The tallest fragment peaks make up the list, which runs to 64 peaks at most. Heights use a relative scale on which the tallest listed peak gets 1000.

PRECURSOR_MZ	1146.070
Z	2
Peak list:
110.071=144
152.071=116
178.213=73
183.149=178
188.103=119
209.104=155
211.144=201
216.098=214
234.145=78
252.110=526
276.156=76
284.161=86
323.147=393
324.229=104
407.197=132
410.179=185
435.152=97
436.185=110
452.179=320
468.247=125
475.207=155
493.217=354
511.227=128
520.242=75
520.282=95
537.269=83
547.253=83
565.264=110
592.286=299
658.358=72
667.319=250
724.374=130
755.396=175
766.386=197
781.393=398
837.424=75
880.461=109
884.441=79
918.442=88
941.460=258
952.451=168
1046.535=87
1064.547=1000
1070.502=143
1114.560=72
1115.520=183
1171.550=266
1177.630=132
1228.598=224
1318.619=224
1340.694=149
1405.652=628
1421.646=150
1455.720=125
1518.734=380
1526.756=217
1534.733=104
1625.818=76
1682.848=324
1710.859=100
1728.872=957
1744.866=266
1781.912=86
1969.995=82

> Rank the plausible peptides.
[+42.0106]-AHASTVGVADYLPSVGGFLMEK
Conf.: confident, 99%

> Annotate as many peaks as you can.
- 276.156: y(2)
- 407.197: y(3)
- 520.282: y(4)
- 724.374: y(6)
- 781.393: y(7)
- 880.461: y(8)
- 1064.547: y(10)
- 1177.630: y(11)
- 1340.694: y(12)
- 1455.720: y(13)
- 1526.756: y(14)
- 1625.818: y(15)
- 1682.848: y(16)
- 1781.912: y(17)
- 1969.995: y(19)
- 1046.535: y(10)-H2O
- 284.161: internal PSV
- 110.071: imm(H)

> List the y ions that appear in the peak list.
y2, y3, y4, y6, y7, y8, y10, y11, y12, y13, y14, y15, y16, y17 and y19.

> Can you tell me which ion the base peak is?
The peak at m/z 1064.547 is y(10): the last 10 residues (PSVGGFLMEK), charge 1+.

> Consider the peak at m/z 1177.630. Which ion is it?
Peak at m/z 1177.630, assigned y(11): the last 11 residues (LPSVGGFLMEK), charge 1+.